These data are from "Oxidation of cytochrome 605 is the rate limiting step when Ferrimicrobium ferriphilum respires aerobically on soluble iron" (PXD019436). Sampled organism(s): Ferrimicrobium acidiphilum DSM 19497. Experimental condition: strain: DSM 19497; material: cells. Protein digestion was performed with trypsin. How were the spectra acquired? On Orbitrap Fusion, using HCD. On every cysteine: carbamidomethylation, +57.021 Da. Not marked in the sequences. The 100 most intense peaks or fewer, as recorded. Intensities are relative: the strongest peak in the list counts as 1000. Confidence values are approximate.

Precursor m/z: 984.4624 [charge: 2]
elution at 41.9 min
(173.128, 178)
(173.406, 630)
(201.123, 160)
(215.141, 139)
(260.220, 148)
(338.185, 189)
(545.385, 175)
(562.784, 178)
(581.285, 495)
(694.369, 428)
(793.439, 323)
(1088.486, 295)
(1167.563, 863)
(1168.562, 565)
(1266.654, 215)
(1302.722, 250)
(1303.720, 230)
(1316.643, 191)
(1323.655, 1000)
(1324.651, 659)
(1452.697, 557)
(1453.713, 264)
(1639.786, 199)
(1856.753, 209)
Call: SLEDAEGVDCVVLGWYR - 0.99
Chemical formula: C86H130N22O29S; Bond coverage: 8 of 16; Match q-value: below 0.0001; Protein match: Putative hydrolase YutF (yutF, A0A0D8FXI2); Species: Ferrimicrobium acidiphilum; Termini: one end was not made by the enzyme
Matched peaks:
ion	m/z
y(2)	338.19
y(4)	581.29
y(5)	694.37
y(6)	793.44
y(9)	1167.56
y(11)	1323.66
y(12)	1452.70
b(2)	201.12
a(2)	173.13
y(9)+i	1168.56
y(11)+i	1324.65